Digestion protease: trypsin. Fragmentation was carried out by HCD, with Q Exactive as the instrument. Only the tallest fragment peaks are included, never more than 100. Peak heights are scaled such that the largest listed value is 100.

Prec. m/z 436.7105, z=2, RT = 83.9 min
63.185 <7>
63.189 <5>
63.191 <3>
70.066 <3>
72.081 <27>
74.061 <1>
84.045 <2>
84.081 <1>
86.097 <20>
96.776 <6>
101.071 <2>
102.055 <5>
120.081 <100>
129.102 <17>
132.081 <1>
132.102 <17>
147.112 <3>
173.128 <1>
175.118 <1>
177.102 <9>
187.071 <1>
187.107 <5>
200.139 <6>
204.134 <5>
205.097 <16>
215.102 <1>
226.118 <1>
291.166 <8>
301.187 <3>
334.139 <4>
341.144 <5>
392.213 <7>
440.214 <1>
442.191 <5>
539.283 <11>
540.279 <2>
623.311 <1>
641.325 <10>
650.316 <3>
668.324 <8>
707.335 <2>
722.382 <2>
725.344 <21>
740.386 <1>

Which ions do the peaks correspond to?
147.112 -> y1 +K | 204.134 -> y2 +G | 291.166 -> y3 +S | 392.213 -> y4 +T | 539.283 -> y5 +F | 668.324 -> y6 +E | 725.344 -> y7 +G | 205.097 -> b2 +FG | 334.139 -> b3 +E | 129.102 -> y1-H2O | 187.107 -> y2-NH3 | 650.316 -> y6-H2O | 707.335 -> y7-H2O | 177.102 -> a2 | 187.071 -> GE internal | 74.061 -> Imm-T | 84.045 -> Imm-E-H2O | 84.081 -> Imm-K-NH3 | 102.055 -> Imm-E | 120.081 -> Imm-F

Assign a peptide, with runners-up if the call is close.
1. FGEFTSGK: 99%

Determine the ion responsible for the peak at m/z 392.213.
m/z 392.213 is labelled y4, which refers to the last 4 residues (TSGK), charge 1+.

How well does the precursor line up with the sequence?
The calculated m/z equals 436.7111; accordingly, the error equals -1.3 ppm.

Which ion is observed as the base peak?
m/z 120.081 is due to Imm-F, that is, the immonium ion of phenylalanine.

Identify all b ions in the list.
b2 and b3.